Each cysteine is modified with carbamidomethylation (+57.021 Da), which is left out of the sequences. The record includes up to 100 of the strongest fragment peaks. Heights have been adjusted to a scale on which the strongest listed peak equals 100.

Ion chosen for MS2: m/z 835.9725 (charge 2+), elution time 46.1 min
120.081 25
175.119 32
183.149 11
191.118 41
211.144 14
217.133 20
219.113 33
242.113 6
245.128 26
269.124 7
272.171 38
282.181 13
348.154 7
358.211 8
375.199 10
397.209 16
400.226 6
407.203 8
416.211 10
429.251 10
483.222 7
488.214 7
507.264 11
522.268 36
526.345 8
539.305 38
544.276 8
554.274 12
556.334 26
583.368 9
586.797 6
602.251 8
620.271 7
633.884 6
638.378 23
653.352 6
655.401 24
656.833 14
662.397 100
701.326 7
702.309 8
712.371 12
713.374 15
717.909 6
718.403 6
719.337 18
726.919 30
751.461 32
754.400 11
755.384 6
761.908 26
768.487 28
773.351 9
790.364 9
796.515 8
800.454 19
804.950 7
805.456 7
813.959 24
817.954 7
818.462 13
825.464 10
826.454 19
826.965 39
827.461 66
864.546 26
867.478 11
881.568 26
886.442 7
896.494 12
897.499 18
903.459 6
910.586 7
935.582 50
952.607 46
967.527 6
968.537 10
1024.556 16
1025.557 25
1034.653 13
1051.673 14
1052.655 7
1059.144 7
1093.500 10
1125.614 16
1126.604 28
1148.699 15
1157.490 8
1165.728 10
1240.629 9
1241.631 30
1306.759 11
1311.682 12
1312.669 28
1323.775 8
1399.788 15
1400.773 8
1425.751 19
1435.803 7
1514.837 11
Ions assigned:
| m/z | ion |
|---|---|
| 120.081 | Imm-F |
| 175.119 | y1 |
| 191.118 | a2 |
| 219.113 | b2 |
| 272.171 | y2 |
| 348.154 | b3 |
| 488.214 | b5-H2O |
| 526.345 | y10 2+ |
| 539.305 | y5-NH3 |
| 556.334 | y5 |
| 583.368 | y11 2+ |
| 602.251 | b6-H2O |
| 620.271 | b6 |
| 633.884 | y12 2+ |
| 638.378 | y6-NH3 |
| 655.401 | y6 |
| 662.397 | y13 2+ |
| 701.326 | b7-H2O |
| 702.309 | b7-NH3 |
| 717.909 | y14-H2O 2+ |
| 718.403 | y14-NH3 2+ |
| 719.337 | b7 |
| 726.919 | y14 2+ |
| 751.461 | y7-NH3 |
| 768.487 | y7 |
| 773.351 | b8-NH3 |
| 790.364 | b8 |
| 800.454 | y15 2+ |
| 826.965 | precursor-H2O 2+ |
| 827.461 | precursor-NH3 2+ |
| 864.546 | y8-NH3 |
| 881.568 | y8 |
| 886.442 | b9-NH3 |
| 903.459 | b9 |
| 935.582 | y9-NH3 |
| 952.607 | y9 |
| 1034.653 | y10-NH3 |
| 1051.673 | y10 |
| 1148.699 | y11-NH3 |
| 1165.728 | y11 |
| 1306.759 | y13-NH3 |
| 1323.775 | y13 |
| 1399.788 | b14 |
| 1435.803 | y14-NH3 |
Shortlist:
1. AFEGTNVALLVGARPR (99%)
PTMs: none
Molecular formula: C74H123N23O21
Error: +2.4 ppm
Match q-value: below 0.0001
Neutral mass: 1669.930 Da

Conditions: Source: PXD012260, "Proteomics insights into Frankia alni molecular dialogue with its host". Organism: Frankia alni ACN14a. Sample details: strain: ACN14a. Digest: trypsin. Data were collected on Q Exactive.